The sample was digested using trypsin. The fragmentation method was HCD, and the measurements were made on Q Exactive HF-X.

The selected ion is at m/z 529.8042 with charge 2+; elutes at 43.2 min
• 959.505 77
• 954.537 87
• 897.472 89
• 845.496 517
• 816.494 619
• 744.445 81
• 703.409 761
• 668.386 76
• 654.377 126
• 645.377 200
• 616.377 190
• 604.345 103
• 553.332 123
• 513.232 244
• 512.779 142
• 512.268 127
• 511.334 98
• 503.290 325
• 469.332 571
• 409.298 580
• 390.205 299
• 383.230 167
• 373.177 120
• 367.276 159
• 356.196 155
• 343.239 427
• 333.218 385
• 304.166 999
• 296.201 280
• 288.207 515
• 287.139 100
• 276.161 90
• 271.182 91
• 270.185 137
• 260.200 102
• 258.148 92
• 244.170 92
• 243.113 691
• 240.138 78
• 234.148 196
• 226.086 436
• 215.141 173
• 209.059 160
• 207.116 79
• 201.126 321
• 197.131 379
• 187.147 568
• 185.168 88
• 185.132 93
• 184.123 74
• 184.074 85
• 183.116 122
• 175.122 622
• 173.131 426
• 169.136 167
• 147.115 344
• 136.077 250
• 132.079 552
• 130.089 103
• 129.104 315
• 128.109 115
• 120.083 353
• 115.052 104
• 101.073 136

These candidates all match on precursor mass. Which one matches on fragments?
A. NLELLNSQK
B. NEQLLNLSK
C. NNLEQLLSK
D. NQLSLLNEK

D, that is, NQLSLLNEK. Matched b and y ions per candidate: 1 for A, 2 for B, 2 for C and 9 for D.

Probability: 0.99
Marked peaks:
- 101.073: immonium Q
- 129.104: y1-H2O
- 130.089: y1-NH3
- 147.115: y1
- 226.086: b2-NH3
- 243.113: b2
- 258.148: y2-H2O
- 276.161: y2
- 356.196: b3
- 373.177: y3-NH3
- 390.205: y3
- 503.290: y4
- 616.377: y5
- 703.409: y6
- 816.494: y7